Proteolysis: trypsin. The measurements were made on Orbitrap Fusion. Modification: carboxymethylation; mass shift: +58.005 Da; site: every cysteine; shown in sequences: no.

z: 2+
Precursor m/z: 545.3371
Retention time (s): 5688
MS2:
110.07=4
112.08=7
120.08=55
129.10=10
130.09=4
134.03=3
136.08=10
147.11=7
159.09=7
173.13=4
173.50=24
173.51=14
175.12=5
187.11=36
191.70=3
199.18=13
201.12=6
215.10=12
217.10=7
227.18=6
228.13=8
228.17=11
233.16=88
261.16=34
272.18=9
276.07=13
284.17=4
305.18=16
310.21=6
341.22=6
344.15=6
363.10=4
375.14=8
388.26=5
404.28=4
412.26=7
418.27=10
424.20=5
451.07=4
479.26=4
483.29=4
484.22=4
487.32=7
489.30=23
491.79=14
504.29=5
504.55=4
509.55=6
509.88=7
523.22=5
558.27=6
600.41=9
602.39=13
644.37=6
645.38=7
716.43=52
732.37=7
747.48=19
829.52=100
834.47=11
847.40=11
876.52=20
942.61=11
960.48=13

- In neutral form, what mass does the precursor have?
  1088.660 Da, the result of (m/z minus 1.00728) times 2.

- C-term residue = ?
  K (lysine).

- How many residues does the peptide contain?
  Peptide length = 10 residues.

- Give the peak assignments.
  {"y8": 829.52, "a2": 233.16, "immonium F": 120.08, "y7": 716.43, "b2": 261.16, "y5": 489.30, "y3": 305.18, "LL-28 internal": 199.18, "y6": 602.39, "y9": 942.61, "y4": 418.27, "y1-18": 129.10, "LN internal": 228.13, "LNLA internal": 412.26, "y1": 147.11, "LLN internal": 341.22, "LL internal": 227.18, "y1-17": 130.09}

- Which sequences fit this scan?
  1. FLLNLAIASK, probability 0.99
Probably co-isolated: CNVWILDGDLYHK, charge 3, m/z 545.26; its peaks: b2 276.07, y2 284.17, b3 375.14, y6 732.37, y7 847.40, y8 960.48